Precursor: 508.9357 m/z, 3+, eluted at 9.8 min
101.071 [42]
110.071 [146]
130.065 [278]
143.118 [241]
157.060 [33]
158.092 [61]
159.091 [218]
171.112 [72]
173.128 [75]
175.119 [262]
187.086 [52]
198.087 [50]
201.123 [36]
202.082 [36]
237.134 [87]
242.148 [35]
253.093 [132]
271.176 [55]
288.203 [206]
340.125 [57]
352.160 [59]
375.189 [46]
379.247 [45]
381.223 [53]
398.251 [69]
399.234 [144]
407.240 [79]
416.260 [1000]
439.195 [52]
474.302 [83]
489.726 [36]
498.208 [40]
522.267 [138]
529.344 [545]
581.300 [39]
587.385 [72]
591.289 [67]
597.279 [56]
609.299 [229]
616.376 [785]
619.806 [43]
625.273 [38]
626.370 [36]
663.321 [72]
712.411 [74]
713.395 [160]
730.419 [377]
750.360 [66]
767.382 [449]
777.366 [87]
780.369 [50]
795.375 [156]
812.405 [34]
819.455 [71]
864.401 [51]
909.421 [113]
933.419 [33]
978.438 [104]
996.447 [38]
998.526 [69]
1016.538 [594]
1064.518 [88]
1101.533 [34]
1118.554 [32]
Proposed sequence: GLVHDSWNSLQLR
Certainty: 0.99
PTMs: none
Elemental formula: C67H105N21O20
Share of listed intensity explained: 77%
Measured neutral mass: 1523.785 Da
Assigned peaks: 101.071 is imm Q | 110.071 is imm H | 143.118 is a2 | 158.092 is y1-NH3 | 159.091 is imm W | 171.112 is b2 | 173.128 is int(SL-CO) | 175.119 is y1 | 201.123 is int(SL) | 202.082 is int(NS) | 237.134 is int(VH) | 242.148 is int(LQ) | 253.093 is int(HD) | 271.176 is y2-NH3 | 288.203 is y2 | 340.125 is int(HDS) | 352.160 is int(VHD) | 379.247 is a4 | 398.251 is y3-H2O | 399.234 is y3-NH3 | 407.240 is b4 | 416.260 is y3 | 439.195 is int(VHDS) | 489.726 is b9-H2O^2+ | 522.267 is b5 | 529.344 is y4 | 581.300 is a6 | 591.289 is b6-H2O | 609.299 is b6 | 616.376 is y5 | 712.411 is y6-H2O | 713.395 is y6-NH3 | 730.419 is y6 | 767.382 is a7 | 777.366 is b7-H2O | 795.375 is b7 | 909.421 is b8 | 978.438 is b9-H2O | 996.447 is b9 | 1101.533 is y9-NH3 | 1118.554 is y9

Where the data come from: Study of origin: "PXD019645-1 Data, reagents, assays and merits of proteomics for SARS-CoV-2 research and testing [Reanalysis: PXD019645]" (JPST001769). Protease: trypsin. The instrument used was Orbitrap Fusion Lumos.